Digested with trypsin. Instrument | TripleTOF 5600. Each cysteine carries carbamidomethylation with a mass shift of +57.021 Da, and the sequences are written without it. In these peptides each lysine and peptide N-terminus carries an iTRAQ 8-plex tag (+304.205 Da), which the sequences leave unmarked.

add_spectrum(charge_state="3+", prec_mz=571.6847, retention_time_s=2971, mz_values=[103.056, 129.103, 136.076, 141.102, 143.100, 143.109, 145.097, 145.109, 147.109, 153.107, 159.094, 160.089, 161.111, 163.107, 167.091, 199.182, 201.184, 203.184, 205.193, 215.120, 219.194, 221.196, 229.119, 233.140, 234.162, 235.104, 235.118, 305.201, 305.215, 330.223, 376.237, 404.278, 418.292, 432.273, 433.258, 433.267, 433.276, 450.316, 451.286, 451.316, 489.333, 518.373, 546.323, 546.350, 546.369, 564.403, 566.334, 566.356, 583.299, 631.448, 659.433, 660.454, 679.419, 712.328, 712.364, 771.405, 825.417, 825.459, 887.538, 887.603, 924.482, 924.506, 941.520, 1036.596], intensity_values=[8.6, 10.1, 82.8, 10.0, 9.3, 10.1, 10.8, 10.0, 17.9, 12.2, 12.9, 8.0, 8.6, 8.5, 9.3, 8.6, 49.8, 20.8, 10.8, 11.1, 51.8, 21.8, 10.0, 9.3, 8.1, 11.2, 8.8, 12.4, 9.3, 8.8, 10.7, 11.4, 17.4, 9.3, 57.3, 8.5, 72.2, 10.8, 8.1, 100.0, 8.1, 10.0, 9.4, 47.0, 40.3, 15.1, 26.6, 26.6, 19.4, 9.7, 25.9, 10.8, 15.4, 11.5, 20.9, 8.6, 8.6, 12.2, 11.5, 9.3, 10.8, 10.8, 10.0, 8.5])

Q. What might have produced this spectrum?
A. QLIIDFLDK
Est. probability: 0.99
Other candidates: none

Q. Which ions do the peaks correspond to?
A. 451.316 y(1); 566.356 y(2); 679.419 y(3); 941.520 y(5); 433.267 b(1); 546.350 b(2); 659.433 b(3); 887.538 b(5); 924.506 y(5)-17; 1036.596 y(6)-18; 631.448 a(3)

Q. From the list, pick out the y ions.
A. y1, y2, y3 and y5.